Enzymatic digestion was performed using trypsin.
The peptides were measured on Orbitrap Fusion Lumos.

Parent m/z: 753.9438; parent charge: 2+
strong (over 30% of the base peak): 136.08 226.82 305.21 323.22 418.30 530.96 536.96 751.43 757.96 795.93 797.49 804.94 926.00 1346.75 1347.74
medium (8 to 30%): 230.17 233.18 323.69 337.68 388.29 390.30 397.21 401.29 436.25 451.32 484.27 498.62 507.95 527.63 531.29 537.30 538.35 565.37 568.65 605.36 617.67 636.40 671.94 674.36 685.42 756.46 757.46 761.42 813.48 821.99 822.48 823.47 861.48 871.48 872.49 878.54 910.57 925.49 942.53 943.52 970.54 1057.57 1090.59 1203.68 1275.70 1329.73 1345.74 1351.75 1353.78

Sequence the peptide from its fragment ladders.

The neutral mass of the precursor (m/z 753.9438, 2+) is 1505.873 Da.

y ladder, starting at 19.018 for water plus a proton, read from the C-terminus:
y1 451.32: +432.30 = K(+304.21)
y2 538.35: +87.03 = S
y3 685.42: +147.07 = F
y4 756.46: +71.04 = A
y5 871.48: +115.02 = D
y6 942.53: +71.05 = A
Mass difference, last y ion to MH+: 564.35 = a gap that may be F + L/I, after taking off the terminal +304.21 (this step gives no order)

b ladder, read from the N-terminal end, beginning with a proton (1.007):
b1 418.30: +417.29 = L/I with the terminal +304.21
b2 565.37: +147.07 = F
b3 636.40: +71.03 = A
b4 751.43: +115.03 = D

Record: peptide [+304.2071]-LFADAFSK[+304.2071], matched; mass 1505.874 Da, calculated. The masses do not tell L from I, so that choice is not read from the ladders.

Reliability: 99%
Annotation: 451.32 is y_1 +K[+304.2071], 538.35 is y_2 +S, 685.42 is y_3 +F, 756.46 is y_4 +A, 871.48 is y_5 +D, 942.53 is y_6 +A, 418.30 is b_1 +[+304.2071]-L, 565.37 is b_2 +F, 636.40 is b_3 +A, 751.43 is b_4 +D, 925.49 is y_6-NH3, 390.30 is a_1, 305.21 is intact tag